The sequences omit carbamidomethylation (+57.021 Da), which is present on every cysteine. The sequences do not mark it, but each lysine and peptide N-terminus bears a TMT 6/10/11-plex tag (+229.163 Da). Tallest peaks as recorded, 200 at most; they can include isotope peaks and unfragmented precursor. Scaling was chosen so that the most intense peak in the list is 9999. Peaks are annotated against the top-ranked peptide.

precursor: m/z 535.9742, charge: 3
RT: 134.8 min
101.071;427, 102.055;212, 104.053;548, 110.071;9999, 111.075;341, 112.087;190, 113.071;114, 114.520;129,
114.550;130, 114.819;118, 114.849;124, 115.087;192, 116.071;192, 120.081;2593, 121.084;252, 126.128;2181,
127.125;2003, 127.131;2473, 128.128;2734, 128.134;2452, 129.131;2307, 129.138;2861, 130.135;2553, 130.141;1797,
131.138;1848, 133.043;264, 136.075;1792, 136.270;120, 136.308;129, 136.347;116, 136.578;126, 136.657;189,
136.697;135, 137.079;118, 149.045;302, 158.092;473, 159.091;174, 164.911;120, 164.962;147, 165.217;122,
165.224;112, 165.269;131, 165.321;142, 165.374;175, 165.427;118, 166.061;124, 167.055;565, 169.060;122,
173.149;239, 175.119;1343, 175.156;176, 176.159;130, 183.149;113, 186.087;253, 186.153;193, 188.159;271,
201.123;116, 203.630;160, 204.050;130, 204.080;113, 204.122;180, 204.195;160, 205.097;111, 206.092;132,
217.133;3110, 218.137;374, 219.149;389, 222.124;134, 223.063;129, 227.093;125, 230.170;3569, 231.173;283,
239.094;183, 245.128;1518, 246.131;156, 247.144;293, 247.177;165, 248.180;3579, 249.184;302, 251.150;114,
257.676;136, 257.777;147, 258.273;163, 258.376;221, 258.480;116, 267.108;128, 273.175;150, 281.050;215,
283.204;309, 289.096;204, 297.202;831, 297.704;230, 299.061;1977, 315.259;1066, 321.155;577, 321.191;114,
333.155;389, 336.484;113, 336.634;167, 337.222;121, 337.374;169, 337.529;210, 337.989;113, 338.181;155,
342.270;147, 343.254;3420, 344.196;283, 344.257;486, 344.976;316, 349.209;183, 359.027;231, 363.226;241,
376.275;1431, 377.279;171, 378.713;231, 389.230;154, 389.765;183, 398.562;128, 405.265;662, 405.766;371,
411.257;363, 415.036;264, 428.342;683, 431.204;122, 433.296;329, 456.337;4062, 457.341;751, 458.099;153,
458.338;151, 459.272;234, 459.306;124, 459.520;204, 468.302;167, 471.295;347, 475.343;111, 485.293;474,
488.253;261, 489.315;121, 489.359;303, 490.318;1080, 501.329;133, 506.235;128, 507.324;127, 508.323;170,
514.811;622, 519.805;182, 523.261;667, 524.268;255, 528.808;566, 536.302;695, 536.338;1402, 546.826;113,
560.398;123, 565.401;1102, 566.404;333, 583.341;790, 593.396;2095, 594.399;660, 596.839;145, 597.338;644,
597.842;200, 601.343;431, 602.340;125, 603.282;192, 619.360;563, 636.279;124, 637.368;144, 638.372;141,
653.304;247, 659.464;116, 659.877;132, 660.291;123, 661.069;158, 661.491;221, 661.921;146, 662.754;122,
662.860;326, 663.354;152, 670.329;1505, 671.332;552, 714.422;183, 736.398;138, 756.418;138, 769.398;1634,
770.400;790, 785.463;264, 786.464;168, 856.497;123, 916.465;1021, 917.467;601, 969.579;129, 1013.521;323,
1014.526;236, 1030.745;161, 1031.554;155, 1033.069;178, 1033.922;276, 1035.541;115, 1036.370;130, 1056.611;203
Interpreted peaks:
175.119 → y1 +R
338.181 → y2 +Y
523.261 → y4 +GQ
670.329 → y5 +F
769.398 → y6 +V
916.465 → y7 +F
1013.521 → y8 +P
343.254 → b1 +L
456.337 → b2 +L
593.396 → b3 +H
297.202 → b3++
158.092 → y1-NH3
321.155 → y2-NH3
506.235 → y4-NH3
653.304 → y5-NH3
315.259 → a1
428.342 → a2
565.401 → a3
186.087 → int GQ
205.097 → int FG
217.133 → int PF-CO
219.149 → int FV-CO
245.128 → int PF
247.144 → int FV
251.150 → int LH
333.155 → int FGQ
344.196 → int PFV
101.071 → immonium Q
110.071 → immonium H
112.087 → immonium R-NH3
120.081 → immonium F
136.075 → immonium Y
230.170 → whole tag
126.128 → reporter
127.125 → reporter
127.131 → reporter
128.128 → reporter
128.134 → reporter
129.131 → reporter
129.138 → reporter
130.135 → reporter
130.141 → reporter
131.138 → reporter
111.075 → immonium H isotope
121.084 → immonium F isotope
218.137 → int PF-CO isotope
231.173 → whole tag isotope
246.131 → int PF isotope
297.704 → b3++ isotope
344.257 → b1 isotope
457.341 → b2 isotope
524.268 → y4 isotope
566.404 → a3 isotope
594.399 → b3 isotope
671.332 → y5 isotope
770.400 → y6 isotope
917.467 → y7 isotope
1014.526 → y8 isotope
First choice: LLHPFVFGQYR [99%]
Molecular formula: C76[13C]4H117N18[15N]O16
Bond coverage: 9 of 10
Source protein: DENN domain-containing protein 10 (Dennd10, Q9D8N2)
Protein positions: 55-65
Organism: Mus musculus
Measured neutral mass: 1604.901 Da
Order not fixed by the main ion series: G8-Q9

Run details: Organism of origin: Mus musculus. Sample conditions: material: primary lung fibroblasts; tmt channels: control, hypoosmotic, hyperosmotic, low temperature, high temperature (duplicates) mixed in one run. The peptides come from proteins digested with trypsin. The measurements used Q Exactive as the mass spectrometer and HCD for fragmentation.